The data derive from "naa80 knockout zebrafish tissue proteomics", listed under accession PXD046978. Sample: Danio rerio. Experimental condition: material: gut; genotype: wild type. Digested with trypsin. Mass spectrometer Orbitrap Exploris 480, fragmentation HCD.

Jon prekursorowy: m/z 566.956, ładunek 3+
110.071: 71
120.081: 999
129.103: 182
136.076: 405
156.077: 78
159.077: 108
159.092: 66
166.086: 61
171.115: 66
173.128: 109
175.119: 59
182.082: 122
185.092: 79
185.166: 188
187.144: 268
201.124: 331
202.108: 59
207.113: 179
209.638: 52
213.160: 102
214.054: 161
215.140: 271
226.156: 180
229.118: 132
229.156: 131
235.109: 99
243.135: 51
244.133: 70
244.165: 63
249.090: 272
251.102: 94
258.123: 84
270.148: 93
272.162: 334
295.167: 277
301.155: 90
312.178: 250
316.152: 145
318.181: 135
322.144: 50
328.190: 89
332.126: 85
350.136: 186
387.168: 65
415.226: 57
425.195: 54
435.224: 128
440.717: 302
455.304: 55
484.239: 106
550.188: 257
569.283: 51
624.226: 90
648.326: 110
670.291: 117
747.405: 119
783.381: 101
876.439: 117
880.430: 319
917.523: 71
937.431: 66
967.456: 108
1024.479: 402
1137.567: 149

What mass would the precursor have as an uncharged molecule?
Take the m/z, subtract 1.00728, multiply what remains by 3, and you get 1697.846 Da.

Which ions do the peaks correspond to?
110.071 imm(H); 120.081 imm(F); 175.119 y1; 207.113 a2; 235.109 b2; 312.178 y2; 316.152 int. SDI; 322.144 a3; 328.190 int. DIV; 332.126 b3-H2O; 350.136 b3; 440.717 y7(2+); 484.239 y8(2+); 569.283 y10(2+); 670.291 y5; 783.381 y6; 880.430 y7; 967.456 y8; 1024.479 y9; 1137.567 y10

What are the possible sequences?
FSDIVIGSPLENDHR
Confidence: secure

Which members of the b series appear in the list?
b2 and b3.

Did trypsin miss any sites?
It has none.

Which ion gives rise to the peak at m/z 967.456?
The ion y8 accounts for m/z 967.456: the last 8 residues (SPLENDHR), charge 1+.

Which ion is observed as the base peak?
You are looking at imm(F) at m/z 120.081, which corresponds to the immonium ion of phenylalanine.